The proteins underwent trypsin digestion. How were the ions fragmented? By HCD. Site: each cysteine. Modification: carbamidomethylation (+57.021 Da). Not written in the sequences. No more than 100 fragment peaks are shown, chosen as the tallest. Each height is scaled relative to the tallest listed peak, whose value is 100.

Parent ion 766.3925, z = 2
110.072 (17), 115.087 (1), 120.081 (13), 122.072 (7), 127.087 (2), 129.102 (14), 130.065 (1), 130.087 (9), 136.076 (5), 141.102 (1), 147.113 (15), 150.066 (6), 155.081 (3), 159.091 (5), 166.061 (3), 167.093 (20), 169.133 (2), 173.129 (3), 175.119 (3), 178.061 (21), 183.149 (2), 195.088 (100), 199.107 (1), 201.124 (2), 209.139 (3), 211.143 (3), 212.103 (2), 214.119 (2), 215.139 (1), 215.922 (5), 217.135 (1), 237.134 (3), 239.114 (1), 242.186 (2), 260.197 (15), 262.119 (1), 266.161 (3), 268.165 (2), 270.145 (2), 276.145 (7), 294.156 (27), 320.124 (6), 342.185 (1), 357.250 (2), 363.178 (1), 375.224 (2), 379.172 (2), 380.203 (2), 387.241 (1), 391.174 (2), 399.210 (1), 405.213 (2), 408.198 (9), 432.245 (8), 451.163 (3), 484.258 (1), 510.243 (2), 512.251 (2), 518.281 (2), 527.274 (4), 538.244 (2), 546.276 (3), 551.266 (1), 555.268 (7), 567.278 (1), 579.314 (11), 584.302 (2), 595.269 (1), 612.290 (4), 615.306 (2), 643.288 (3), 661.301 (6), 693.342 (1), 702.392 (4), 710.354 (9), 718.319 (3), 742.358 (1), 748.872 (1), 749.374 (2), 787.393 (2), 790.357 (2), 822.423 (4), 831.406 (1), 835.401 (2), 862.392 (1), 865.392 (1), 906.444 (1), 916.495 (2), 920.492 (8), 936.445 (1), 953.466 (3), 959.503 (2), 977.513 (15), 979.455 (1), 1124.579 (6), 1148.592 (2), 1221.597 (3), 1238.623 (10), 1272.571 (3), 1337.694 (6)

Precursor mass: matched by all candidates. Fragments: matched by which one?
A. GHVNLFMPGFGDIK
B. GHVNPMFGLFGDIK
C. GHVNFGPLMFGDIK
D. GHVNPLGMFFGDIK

Answer: C

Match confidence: high
Labelled peaks: y1 at 147.113 | y2 at 260.197 | y3 at 375.224 | y4 at 432.245 | y5 at 579.314 | y6 at 710.354 | y8 at 920.492 | y9 at 977.513 | y10 at 1124.579 | y11 at 1238.623 | y12 at 1337.694 | b2 at 195.088 | b3 at 294.156 | b4 at 408.198 | b5 at 555.268 | b6 at 612.290 | b8 at 822.423 | b9 at 953.466 | b13(2+) at 693.342 | y1-H2O at 129.102 | y1-NH3 at 130.087 | y2-H2O at 242.186 | y9-H2O at 959.503 | y11-NH3 at 1221.597 | b3-H2O at 276.145 | b4-NH3 at 391.174 | b5-NH3 at 538.244 | b9-NH3 at 936.445 | a2 at 167.093 | a3 at 266.161 | a4 at 380.203 | a5 at 527.274 | internal GP-CO at 127.087 | internal GP at 155.081 | internal PL-CO at 183.149 | internal HV-CO at 209.139 | internal PL at 211.143 | internal VN at 214.119 | internal HV at 237.134 | internal NF at 262.119 | internal GPL at 268.165 | internal FGD at 320.124 | internal PLM at 342.185 | internal MFGD at 451.163 | internal PLMFG at 546.276 | internal PLMFGD at 661.301 | imm. H at 110.072 | imm. F at 120.081